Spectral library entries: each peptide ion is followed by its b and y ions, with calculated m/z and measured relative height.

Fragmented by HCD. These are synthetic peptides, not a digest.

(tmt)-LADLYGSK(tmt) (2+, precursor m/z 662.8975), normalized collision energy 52
343.254	53	b1
376.276	14	y1
414.291	24	b2
463.308	7	y2
520.329	12	y3
529.318	100	b3
642.402	6	b4
683.393	5	y4
796.477	2	y5
805.466	1	b5

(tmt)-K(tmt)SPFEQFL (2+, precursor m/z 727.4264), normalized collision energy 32
132.102	3	y1
279.170	8	y2
407.229	1	y3
459.794	12	b4(2+)
524.316	49	b5(2+)
587.428	10	b1
588.345	100	b6(2+)
661.879	36	b7(2+)
674.460	8	b2
780.393	2	y6
867.425	2	y7
918.581	3	b4
1047.624	9	b5
1175.682	4	b6

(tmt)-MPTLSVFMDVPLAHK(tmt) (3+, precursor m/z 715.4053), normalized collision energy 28
257.171	9	y2(2+)
292.690	12	y3(2+)
349.232	2	y4(2+)
361.211	12	b1
376.276	16	y1
397.758	100	y5(2+)
447.292	55	y6(2+)
504.806	4	y7(2+)
513.335	29	y2
559.311	4	b3
570.326	4	y8(2+)
584.372	18	y3
643.860	5	y9(2+)
672.395	9	b4
697.456	8	y4
759.427	12	b5
794.509	87	y5
858.496	42	b6
884.970	2	b14(2+)
892.503	7	y14(2+)
1005.564	9	b7
1008.604	7	y7
1136.604	2	b8
1139.644	3	y8
1251.631	36	b9
1286.713	2	y9
1350.700	21	b10

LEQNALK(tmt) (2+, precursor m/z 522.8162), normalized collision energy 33
243.134	18	b2
371.193	10	b3
376.276	100	y1
401.753	10	y5(2+)
466.274	3	y6(2+)
485.235	4	b4
489.360	81	y2
556.273	9	b5
560.397	38	y3
674.440	45	y4
802.498	14	y5

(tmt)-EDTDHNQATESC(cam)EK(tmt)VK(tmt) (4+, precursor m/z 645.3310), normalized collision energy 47
359.213	7	b1
376.276	19	y1
414.190	23	b5(2+)
416.805	6	y3(2+)
471.212	23	b6(2+)
474.240	28	b2
475.344	10	y2
481.326	2	y4(2+)
535.241	5	b7(2+)
561.341	3	y5(2+)
575.287	8	b3
604.857	10	y6(2+)
669.379	5	y7(2+)
690.314	100	b4
719.902	7	y8(2+)
755.421	4	y9(2+)
827.373	6	b5
832.602	2	y3
941.416	1	b6

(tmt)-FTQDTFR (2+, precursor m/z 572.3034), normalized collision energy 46
175.119	100	y1
322.187	17	y2
377.239	41	b1
423.235	66	y3
478.286	29	b2
538.262	6	y4
606.345	17	b3
666.321	4	y5
721.372	57	b4
767.368	7	y6
822.419	3	b5

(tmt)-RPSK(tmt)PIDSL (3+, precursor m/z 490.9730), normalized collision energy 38
132.102	80	y1
193.639	60	b1(2+)
219.134	100	y2
386.271	60	b1
464.311	100	b4(2+)
512.837	20	b5(2+)
544.298	60	y5
569.379	40	b6(2+)
570.356	20	b3
626.893	80	b7(2+)

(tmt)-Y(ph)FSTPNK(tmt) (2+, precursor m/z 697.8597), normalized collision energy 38
376.276	36	y1
473.200	49	b1
490.319	6	y2
587.371	100	y3
620.268	16	b2
688.419	12	y4
707.300	15	b3
775.451	16	y5
808.348	21	b4
922.520	14	y6
1019.444	8	b6

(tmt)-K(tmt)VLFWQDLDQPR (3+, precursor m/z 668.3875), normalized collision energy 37
175.119	23	y1
272.172	25	y2
294.218	29	b1(2+)
343.752	51	b2(2+)
400.230	98	y3
400.294	100	b3(2+)
473.828	70	b4(2+)
515.257	10	y4
566.868	30	b5(2+)
587.428	15	b1
628.341	51	y5
630.897	23	b6(2+)
686.497	10	b2
688.411	93	b7(2+)
743.368	29	y6
744.953	11	b8(2+)
799.581	18	b3
802.466	65	b9(2+)
866.495	10	b10(2+)
871.427	30	y7
915.022	6	b11(2+)
946.649	17	b4
1057.506	32	y8
1132.728	4	b5
1204.575	29	y9
1317.659	13	y10
1375.814	2	b7
1416.727	9	y11

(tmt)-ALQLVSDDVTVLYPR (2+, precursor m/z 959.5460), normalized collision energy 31
175.119	10	y1
272.172	44	y2
301.207	100	b1
414.291	91	b2
435.235	28	y3
542.350	100	b3
548.319	18	y4
647.388	8	y5
655.434	71	b4
748.435	9	y6
754.502	56	b5
841.534	9	b6
847.504	54	y7
956.561	24	b7
962.531	35	y8
1071.588	27	b8
1077.557	8	y9
1164.589	27	y10
1170.657	6	b9
1263.658	17	y11
1271.704	4	b10
1370.773	3	b11
1376.742	9	y12
1483.857	2	b12
1504.801	4	y13
1617.885	2	y14